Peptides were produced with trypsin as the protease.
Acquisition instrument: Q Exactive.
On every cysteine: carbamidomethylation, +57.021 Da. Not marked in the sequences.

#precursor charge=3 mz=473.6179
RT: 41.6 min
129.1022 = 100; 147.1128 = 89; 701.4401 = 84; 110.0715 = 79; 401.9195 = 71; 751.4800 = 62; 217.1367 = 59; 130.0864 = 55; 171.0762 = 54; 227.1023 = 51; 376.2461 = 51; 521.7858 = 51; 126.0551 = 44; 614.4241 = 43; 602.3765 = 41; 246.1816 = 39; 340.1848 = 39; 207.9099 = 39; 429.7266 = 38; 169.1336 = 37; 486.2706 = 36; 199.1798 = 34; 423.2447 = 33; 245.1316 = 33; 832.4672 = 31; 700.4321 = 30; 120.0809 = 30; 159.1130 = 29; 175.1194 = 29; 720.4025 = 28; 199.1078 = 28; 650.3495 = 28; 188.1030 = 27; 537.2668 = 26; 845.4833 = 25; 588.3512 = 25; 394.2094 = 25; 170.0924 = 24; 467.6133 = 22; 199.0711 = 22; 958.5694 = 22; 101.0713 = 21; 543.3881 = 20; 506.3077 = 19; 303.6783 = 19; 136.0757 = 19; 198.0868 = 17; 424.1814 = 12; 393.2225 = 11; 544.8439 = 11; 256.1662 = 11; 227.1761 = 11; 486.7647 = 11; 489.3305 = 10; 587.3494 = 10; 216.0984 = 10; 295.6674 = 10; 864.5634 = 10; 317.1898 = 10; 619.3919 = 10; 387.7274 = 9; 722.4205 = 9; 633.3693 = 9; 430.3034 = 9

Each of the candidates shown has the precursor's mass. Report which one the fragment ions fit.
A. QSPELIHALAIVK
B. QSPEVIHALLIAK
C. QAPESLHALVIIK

Choice A, QSPELIHALAIVK. Matching the b and y ions to the spectrum gives 11 for A, 4 for B and 1 for C.

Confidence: 99%
Peaks accounted for: [(101.07, "a1"), (110.07, "H immonium"), (129.10, "y1-H2O"), (130.09, "y1-NH3"), (147.11, "y1"), (188.10, "a2"), (198.09, "b2-H2O"), (199.07, "b2-NH3"), (199.11, "int(PE-CO)"), (199.18, "int(LI-CO)"), (216.10, "b2"), (227.10, "int(PE)"), (227.18, "int(LI)"), (246.18, "y2"), (256.17, "int(ALA)"), (340.18, "int(PEL)"), (376.25, "y7++"), (393.22, "int(HALA)"), (394.21, "b7-H2O++"), (401.92, "y11+++"), (424.18, "b4-H2O"), (429.73, "b8-H2O++"), (430.30, "y4"), (467.61, "parent-H2O+++"), (486.27, "b9-H2O++"), (486.76, "b9-NH3++"), (489.33, "y9++"), (521.79, "b10-H2O++"), (537.27, "b5-H2O"), (543.39, "y5"), (544.84, "y10-H2O++"), (602.38, "y11++"), (614.42, "y6"), (650.35, "b6-H2O"), (751.48, "y7"), (864.56, "y8")]